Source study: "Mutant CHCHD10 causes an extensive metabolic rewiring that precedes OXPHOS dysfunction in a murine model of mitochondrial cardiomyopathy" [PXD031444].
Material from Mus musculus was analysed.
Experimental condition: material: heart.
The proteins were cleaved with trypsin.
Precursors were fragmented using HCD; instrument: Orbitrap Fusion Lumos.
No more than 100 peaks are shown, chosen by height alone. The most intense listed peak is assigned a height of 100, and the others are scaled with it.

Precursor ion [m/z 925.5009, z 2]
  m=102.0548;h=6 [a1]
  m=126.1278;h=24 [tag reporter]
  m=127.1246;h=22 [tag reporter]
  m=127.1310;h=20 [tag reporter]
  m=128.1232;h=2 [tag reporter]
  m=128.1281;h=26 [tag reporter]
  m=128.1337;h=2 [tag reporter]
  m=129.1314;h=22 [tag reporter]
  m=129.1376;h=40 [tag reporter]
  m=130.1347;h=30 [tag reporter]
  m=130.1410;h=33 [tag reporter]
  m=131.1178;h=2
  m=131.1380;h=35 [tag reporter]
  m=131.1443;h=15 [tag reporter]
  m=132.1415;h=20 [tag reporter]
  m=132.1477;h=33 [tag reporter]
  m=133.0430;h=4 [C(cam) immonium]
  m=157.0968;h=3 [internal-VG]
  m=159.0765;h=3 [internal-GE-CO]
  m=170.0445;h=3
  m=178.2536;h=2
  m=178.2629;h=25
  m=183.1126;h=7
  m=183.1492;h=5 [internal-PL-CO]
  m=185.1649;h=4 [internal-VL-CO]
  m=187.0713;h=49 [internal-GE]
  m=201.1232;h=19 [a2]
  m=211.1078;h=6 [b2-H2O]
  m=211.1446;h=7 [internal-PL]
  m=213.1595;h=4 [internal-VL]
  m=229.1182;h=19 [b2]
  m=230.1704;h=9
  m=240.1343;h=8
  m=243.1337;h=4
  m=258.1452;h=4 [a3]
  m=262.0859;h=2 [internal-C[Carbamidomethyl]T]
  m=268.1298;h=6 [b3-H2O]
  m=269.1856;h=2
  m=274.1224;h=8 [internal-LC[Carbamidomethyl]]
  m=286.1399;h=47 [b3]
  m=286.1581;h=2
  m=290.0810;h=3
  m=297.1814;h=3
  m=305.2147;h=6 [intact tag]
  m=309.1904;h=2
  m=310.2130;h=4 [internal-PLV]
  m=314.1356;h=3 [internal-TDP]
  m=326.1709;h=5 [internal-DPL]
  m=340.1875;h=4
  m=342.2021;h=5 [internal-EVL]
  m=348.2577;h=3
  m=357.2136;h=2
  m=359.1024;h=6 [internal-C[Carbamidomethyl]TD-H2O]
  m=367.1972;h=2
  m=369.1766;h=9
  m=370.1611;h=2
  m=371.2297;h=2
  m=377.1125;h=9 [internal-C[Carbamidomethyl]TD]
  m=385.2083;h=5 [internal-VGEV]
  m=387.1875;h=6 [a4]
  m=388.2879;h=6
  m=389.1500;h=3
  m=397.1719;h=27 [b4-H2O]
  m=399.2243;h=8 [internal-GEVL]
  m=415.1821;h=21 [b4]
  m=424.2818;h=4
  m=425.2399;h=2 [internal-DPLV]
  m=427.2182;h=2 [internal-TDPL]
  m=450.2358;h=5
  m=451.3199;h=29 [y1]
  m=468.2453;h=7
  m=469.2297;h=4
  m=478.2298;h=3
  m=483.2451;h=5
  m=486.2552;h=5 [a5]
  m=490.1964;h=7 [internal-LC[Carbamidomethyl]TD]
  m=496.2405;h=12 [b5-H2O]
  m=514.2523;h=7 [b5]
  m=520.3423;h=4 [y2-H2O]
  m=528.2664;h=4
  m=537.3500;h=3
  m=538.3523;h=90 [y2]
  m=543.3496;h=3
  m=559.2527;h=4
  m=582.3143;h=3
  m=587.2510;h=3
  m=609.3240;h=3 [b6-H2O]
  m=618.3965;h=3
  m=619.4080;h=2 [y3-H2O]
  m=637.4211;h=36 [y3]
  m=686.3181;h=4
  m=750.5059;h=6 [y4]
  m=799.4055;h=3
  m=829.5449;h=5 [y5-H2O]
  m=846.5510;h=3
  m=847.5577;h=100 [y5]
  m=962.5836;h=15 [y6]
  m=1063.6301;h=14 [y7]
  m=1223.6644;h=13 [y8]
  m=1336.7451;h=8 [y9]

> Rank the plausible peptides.
EVGEVLC[Carbamidomethyl]TDPLVSK[TMTpro] (confident, 99%)

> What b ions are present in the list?
b2, b3, b4 and b5.

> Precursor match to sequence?
Compared with the calculated m/z (925.4987), the error amounts to +2.4 ppm.

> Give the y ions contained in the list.
y1, y2, y3, y4, y5, y6, y7, y8 and y9.

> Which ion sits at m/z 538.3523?
Ion: y2. m/z: 538.3523. Corresponds to the last 2 residues (SK), charge 1+.